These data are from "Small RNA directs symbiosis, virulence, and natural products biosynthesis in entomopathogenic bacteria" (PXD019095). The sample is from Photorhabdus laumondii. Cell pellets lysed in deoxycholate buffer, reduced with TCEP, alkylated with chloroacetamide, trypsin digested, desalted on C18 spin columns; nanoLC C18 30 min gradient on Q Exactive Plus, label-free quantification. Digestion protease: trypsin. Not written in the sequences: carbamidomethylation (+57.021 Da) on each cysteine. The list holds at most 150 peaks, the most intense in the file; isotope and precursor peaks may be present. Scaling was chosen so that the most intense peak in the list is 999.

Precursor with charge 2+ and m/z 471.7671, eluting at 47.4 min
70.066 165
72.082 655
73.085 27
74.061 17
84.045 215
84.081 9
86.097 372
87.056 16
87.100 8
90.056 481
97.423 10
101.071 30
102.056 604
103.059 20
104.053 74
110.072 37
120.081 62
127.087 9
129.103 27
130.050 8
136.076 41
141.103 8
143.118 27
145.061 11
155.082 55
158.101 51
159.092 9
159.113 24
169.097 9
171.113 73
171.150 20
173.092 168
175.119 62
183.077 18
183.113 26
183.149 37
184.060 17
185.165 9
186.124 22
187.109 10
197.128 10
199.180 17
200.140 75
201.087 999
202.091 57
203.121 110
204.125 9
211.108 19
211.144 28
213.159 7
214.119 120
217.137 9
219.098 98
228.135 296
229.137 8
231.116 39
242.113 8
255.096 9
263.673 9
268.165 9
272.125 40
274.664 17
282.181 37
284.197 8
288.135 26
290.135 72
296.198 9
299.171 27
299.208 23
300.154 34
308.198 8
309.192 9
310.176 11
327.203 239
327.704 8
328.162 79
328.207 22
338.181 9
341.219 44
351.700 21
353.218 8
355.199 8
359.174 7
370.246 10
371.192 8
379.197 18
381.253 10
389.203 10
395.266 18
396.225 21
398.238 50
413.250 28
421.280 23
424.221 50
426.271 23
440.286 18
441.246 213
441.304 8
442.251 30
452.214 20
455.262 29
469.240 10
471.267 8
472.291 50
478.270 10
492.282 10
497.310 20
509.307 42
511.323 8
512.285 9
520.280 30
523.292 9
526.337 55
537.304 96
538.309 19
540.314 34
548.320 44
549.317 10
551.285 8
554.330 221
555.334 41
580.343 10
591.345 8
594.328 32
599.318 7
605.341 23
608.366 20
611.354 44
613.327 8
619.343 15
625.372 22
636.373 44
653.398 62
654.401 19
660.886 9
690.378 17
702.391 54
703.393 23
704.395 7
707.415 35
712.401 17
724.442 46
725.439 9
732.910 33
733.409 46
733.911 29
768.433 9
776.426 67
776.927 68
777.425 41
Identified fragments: y1 +A at 90.056; y2 +E at 219.098; y3 +A at 290.135; y4 +V at 389.203; b2 +LN at 228.135; b3 +V at 327.203; b4 +N at 441.246; b5 +I at 554.330; b6 +V at 653.398; b7 +A at 724.442; y2-H2O at 201.087; y3-H2O at 272.125; y4-H2O at 371.192; b2-NH3 at 211.108; b3-H2O at 309.192; b3-NH3 at 310.176; b4-NH3 at 424.221; b5-NH3 at 537.304; b6-NH3 at 636.373; b7-NH3 at 707.415; a2 at 200.140; a3 at 299.208; a4 at 413.250; a5 at 526.337; int. VA-CO at 143.118; int. VA at 171.113; int. IV-CO at 185.165; int. NV-CO at 186.124; int. IV at 213.159; int. NV at 214.119; int. IVA at 284.197; int. VAE at 300.154; int. NVN at 328.162; int. NIVA at 398.238; int. VNIV at 426.271; imm V at 72.082; imm E-H2O at 84.045; imm L/I at 86.097; imm N at 87.056; imm E at 102.056; imm V 13C at 73.085; imm L/I 13C at 87.100; imm E 13C at 103.059; y2-H2O 13C at 202.091; b2 13C at 229.137; b3 13C at 328.207; b4 13C at 442.251; b5-NH3 13C at 538.309; b5 13C at 555.334; b6 13C at 654.401; b7 13C at 725.439
Peptide candidates: {"LNVNIVAEA": "99%"}
Formula: C41H71N11O14
Monoisotopic mass: 941.5182 Da
Precursor mass error: +1.5 ppm
Bonds covered: 7 of 8
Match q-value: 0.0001
Species: Photorhabdus laumondii
Measured neutral mass: 941.520 Da
Order not shown by the fragments: L1-N2